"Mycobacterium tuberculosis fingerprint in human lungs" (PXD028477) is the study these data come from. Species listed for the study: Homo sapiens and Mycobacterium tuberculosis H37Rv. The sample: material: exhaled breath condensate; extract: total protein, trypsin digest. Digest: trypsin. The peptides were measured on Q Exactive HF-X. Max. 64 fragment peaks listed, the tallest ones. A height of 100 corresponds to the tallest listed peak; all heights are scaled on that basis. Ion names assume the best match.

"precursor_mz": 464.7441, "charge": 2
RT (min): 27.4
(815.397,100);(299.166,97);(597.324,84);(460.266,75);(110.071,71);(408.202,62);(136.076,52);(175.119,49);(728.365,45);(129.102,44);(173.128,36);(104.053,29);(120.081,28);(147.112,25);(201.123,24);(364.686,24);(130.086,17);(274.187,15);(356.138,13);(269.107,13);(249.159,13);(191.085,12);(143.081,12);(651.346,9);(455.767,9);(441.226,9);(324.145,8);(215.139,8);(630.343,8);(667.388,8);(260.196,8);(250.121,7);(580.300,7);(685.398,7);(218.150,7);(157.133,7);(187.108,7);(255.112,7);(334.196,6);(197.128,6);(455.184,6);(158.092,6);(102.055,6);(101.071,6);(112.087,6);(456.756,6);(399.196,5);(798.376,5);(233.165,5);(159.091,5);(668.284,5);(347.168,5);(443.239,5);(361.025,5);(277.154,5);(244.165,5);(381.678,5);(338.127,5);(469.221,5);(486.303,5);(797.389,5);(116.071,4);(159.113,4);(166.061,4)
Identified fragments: y1 +R = 175.119; y2 +V = 274.187; y3 +W = 460.266; y4 +H = 597.324; y4++ = 299.166; y5 +M = 728.365; y5++ = 364.686; y6 +S = 815.397; y6++ = 408.202; b2 +LS = 201.123; b4 +MH = 469.221; y1-NH3 = 158.092; y3-NH3 = 443.239; y4-NH3 = 580.300; y6-H2O = 797.389; y6-NH3 = 798.376; y6-H2O++ = 399.196; a2 = 173.128; a4 = 441.226; internal-MH = 269.107; internal-HW = 324.145; internal-SMH-H2O = 338.127; internal-SMH = 356.138; internal-MHW = 455.184; M immonium = 104.053; H immonium = 110.071; R-NH3 immonium = 112.087; W immonium = 159.091
Interpretation: LSMHWVR
Probability correct: 0.99
Chemical formula: C42H65N13O9S | Calculated monoisotopic mass: 927.4749 Da | Error: -1.3 ppm | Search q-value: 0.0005 | Taxon: Homo sapiens | Cleavage: one end was not made by the enzyme